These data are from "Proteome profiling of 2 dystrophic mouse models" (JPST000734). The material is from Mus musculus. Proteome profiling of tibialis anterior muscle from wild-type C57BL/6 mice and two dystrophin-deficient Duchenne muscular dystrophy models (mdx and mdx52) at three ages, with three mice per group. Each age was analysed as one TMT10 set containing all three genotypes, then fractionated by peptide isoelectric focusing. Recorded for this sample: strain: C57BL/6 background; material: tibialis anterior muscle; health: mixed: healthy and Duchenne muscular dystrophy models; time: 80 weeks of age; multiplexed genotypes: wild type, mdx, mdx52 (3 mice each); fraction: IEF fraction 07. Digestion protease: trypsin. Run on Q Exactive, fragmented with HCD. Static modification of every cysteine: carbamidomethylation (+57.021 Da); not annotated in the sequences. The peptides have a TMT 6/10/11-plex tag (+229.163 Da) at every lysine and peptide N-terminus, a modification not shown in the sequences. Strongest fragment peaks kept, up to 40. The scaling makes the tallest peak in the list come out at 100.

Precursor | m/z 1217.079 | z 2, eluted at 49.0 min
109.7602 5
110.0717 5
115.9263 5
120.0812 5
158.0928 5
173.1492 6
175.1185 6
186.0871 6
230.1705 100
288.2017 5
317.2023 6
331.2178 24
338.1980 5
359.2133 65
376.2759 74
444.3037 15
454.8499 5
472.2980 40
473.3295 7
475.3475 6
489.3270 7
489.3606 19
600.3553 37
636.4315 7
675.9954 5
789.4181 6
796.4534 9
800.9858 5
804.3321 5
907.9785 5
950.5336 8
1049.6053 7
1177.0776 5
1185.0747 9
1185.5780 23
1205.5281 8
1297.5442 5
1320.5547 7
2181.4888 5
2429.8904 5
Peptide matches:
  ELQGCGTDDDVAM[Oxidation]CFIK	0.99
PTMs: oxidation on M13
Theoretical neutral mass: 2432.1428 Da
Share of listed intensity explained: 80%
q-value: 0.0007
From protein: Obscurin (Obscn, A2AAJ9)
Protein positions: 6706-6722
Neutral mass: 2432.143 Da
Marked peaks: 376.2759 y1; 489.3606 y2; 636.4315 y3; 796.4534 y4; 359.2133 b1; 472.2980 b2; 600.3553 b3; 1205.5281 b9; 1320.5547 b10; 950.5336 y6-CH4SO; 1049.6053 y7-CH4SO; 331.2178 a1; 444.3037 a2; 1185.0747 parent-CH4SO 2+; 158.0928 internal QG-CO; 186.0871 internal QG; 120.0812 F immonium; 230.1705 tag ion; 1185.5780 parent-CH4SO 2+ 13C